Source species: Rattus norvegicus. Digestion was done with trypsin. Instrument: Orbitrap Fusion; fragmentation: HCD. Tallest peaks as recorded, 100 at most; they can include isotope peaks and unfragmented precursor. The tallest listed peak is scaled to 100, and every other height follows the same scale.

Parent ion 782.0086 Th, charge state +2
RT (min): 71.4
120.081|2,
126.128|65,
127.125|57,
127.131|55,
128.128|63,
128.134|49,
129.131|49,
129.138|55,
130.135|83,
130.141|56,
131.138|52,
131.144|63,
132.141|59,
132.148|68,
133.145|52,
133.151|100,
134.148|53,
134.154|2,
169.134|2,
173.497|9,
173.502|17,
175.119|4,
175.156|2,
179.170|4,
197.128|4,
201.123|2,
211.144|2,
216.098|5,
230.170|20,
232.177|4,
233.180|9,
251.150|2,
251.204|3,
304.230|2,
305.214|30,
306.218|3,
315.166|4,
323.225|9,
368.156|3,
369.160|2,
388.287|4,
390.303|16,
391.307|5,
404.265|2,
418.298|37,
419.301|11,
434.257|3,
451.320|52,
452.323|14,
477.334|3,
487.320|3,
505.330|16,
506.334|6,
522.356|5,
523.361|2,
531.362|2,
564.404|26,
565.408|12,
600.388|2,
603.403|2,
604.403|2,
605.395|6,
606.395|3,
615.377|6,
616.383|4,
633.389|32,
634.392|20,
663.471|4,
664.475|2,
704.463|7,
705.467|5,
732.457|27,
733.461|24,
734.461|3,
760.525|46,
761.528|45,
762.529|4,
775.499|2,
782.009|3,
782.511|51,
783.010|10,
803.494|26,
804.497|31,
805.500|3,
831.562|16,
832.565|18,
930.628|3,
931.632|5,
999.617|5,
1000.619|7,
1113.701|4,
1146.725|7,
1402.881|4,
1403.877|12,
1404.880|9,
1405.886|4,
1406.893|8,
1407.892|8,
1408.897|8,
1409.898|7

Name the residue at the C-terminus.
Lysine [K].

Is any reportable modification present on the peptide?
Affirmative: a TMTpro tag on the N-terminus and a TMTpro tag on K9.

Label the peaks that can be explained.
tag reporter = 126.13, tag reporter = 127.13, tag reporter = 127.13, tag reporter = 128.13, tag reporter = 128.13, tag reporter = 129.13, tag reporter = 129.14, tag reporter = 130.14, tag reporter = 130.14, tag reporter = 131.14, tag reporter = 131.14, tag reporter = 132.14, tag reporter = 132.15, tag reporter = 133.15, tag reporter = 133.15, tag reporter = 134.15, tag reporter = 134.15, internal PV-CO = 169.13, internal PV = 197.13, internal SQ = 216.10, cleaved tag = 305.21, cleaved tag isotope = 306.22, internal SQV = 315.17, a1 = 390.30, a1 isotope = 391.31, b1 = 418.30, b1 isotope = 419.30, y1 = 451.32, y1 isotope = 452.32, a2 = 477.33, b2-H2O = 487.32, b2 = 505.33, b2 isotope = 506.33, y2 = 564.40, y2 isotope = 565.41, a3 = 605.40, a3 isotope = 606.40, b3-H2O = 615.38, b3-H2O isotope = 616.38, b3 = 633.39, b3 isotope = 634.39, y3 = 663.47, y3 isotope = 664.48, a4 = 704.46, a4 isotope = 705.47, b4 = 732.46, b4 isotope = 733.46, b4 2nd isotope = 734.46, y4 = 760.53, y4 isotope = 761.53, y4 2nd isotope = 762.53, a5 = 775.50, precursor++ = 782.01, b5 = 803.49, y5 = 831.56, y6 = 930.63, b7 = 999.62

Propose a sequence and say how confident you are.
[TMTpro]-LSQVAPVLK[TMTpro] (99%)

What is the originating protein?
Cysteine sulfinic acid decarboxylase (Csad, Q64611), residues 434 to 442.

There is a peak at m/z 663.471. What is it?
The peak at m/z 663.471 is the ion y3, which here means the last 3 residues (VLK), charge 1+.

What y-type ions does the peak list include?
y1, y2, y3, y4, y5 and y6.